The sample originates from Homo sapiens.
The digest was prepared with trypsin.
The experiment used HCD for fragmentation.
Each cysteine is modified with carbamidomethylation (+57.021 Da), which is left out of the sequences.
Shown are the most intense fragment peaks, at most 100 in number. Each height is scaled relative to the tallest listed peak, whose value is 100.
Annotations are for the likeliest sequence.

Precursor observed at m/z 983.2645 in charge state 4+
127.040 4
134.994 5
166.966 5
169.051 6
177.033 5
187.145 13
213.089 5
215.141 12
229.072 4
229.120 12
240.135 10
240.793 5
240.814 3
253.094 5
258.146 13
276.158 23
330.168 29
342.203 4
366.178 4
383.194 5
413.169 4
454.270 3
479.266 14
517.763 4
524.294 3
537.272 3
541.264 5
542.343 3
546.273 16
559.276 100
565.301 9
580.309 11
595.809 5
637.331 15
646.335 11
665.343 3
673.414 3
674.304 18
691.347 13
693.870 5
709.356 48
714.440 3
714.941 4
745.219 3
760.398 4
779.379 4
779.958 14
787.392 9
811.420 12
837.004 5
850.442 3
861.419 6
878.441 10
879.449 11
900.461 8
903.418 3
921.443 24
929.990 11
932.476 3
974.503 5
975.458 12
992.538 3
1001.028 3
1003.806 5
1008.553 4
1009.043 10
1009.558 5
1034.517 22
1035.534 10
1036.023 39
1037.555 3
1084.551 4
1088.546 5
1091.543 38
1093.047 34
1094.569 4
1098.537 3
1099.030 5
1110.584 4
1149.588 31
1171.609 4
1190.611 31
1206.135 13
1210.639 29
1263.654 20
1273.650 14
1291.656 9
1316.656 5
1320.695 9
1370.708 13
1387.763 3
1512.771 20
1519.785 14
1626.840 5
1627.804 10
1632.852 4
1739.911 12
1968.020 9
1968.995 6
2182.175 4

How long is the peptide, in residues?
35 residues.

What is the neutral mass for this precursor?
Take the m/z, subtract 1.00728, multiply what remains by 4, and you get 3929.029 Da.

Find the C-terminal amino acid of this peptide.
It is lysine (K).

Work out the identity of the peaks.
ion	m/z
y2	276.158
y5	559.276
y6	674.304
y7	787.392
y8	900.461
y11	1210.639
y15(2+)	879.449
y16(2+)	929.990
y18(2+)	1036.023
y19(2+)	1093.047
y20(2+)	1149.588
y21(2+)	1206.135
y22(2+)	1263.654
y24(2+)	1370.708
b2	253.094
b3	366.178
b4	479.266
b4(2+)	240.135
b5	580.309
b6	709.356
b8	921.443
b9	1034.517
b9(2+)	517.763
b10	1091.543
b10(2+)	546.273
b11	1190.611
b11(2+)	595.809
b12	1291.656
b12(2+)	646.335
b14	1519.785
b14(2+)	760.398
b15	1632.852
y2-H2O	258.146
y5-H2O	541.264
y15-H2O	1739.911
y19-NH3(2+)	1084.551
b6-H2O	691.347
b8-H2O	903.418
b10-H2O(2+)	537.272
b12-H2O	1273.650
b12-H2O(2+)	637.331
b13-H2O(2+)	693.870
int. LT-CO	187.145
int. PD	213.089
int. LT	215.141
int. DL	229.120
int. TID	330.168
int. DLL	342.203
int. PDLG	383.194
int. PADE	413.169

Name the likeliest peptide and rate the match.
HDLLTEPDLGVTIDLINPDTYRIDPNVLLDPADEK, 0.99

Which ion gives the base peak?
The identity of the m/z 559.276 peak is y5: the last 5 residues (PADEK), charge 1+.

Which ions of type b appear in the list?
b2, b3, b4, b5, b6, b8, b9, b10, b11, b12, b14 and b15.